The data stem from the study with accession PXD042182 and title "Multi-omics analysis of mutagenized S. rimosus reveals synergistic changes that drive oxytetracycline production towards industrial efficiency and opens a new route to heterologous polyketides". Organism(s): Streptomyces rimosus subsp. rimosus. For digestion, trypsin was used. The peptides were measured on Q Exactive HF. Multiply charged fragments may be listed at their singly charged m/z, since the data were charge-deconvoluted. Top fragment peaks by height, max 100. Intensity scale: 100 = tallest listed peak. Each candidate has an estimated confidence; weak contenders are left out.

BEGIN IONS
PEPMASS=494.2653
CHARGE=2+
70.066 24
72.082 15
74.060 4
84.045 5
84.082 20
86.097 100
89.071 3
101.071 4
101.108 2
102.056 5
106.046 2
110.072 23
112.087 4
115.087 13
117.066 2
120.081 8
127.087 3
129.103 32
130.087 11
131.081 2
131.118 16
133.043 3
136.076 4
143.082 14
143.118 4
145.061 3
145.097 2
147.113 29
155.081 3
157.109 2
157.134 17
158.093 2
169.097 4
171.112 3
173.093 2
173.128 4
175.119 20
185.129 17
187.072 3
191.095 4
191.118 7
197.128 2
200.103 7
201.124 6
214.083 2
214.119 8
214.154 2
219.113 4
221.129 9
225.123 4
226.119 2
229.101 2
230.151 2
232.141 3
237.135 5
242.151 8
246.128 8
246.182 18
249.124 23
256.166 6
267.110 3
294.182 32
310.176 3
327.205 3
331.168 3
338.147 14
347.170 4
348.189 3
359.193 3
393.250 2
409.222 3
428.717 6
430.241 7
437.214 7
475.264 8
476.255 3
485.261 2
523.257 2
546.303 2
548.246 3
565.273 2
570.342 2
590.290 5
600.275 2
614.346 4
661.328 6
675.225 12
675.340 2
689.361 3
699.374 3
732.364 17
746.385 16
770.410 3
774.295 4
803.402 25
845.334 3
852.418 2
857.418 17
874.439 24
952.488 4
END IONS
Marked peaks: 84.082: imm. K-NH3, 86.097: imm. L/I, 101.108: imm. K, 112.087: imm. R-NH3, 157.109: y1-H2O, 157.134: a2, 158.093: y1-NH3, 175.119: y1, 185.129: b2, 214.119: internal AAA, 256.166: b3, 327.205: b4, 331.168: y6++, 347.170: y3, 428.717: y9-H2O++, 475.264: y4, 485.261: precursor-H2O++, 590.290: y5, 661.328: y6, 732.364: y7, 803.402: y8, 857.418: y9-NH3, 874.439: y9
Best match: LAAAADKGDR (secure, 99%)
Mass error: +1.6 ppm
Bonds covered: 8 of 9
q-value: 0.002
Source protein: Trehalose import ATP-binding protein SugC (sugC, A0ABY3Z1V3)
Species: Streptomyces rimosus
Precursor neutral mass: 986.516 Da
Specificity: one end was not made by the enzyme
Order not fixed by the main ion series: G8-D9